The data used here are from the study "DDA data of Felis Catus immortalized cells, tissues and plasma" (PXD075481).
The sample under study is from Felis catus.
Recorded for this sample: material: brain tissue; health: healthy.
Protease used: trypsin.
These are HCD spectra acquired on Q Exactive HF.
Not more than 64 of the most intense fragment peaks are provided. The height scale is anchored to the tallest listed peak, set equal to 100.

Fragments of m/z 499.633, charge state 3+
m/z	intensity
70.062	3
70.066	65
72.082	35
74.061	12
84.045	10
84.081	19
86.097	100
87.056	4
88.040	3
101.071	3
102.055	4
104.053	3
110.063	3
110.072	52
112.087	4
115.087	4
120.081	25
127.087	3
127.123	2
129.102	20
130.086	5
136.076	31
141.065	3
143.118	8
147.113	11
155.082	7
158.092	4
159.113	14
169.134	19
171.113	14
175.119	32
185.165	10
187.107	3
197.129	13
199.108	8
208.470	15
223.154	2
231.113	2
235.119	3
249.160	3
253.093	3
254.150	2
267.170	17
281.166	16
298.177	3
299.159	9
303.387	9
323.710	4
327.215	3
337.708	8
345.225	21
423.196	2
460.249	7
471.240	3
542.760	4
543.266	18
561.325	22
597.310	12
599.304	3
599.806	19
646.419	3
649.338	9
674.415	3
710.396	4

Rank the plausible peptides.
GLRPHLLIHDGIR 99%

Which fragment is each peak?
70.066 -> imm P, 86.097 -> imm L/I, 88.040 -> imm D, 110.072 -> imm H, 112.087 -> imm R-NH3, 143.118 -> a2, 158.092 -> y1-NH3, 171.113 -> b2, 175.119 -> y1, 235.119 -> int. PH, 253.093 -> int. HD, 281.166 -> b5++, 299.159 -> y5++, 327.215 -> b3, 337.708 -> b6++, 345.225 -> y3, 423.196 -> int. IHDG, 460.249 -> y4, 561.325 -> b5, 597.310 -> y5, 646.419 -> a6, 674.415 -> b6, 710.396 -> y6

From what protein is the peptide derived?
Phospholysine phosphohistidine inorganic pyrophosphate phosphatase (LHPP, A0ABI7WQA4), residues 95 to 107.

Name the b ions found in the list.
b2, b3, b5 and b6.

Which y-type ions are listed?
y1, y3, y4, y5 and y6.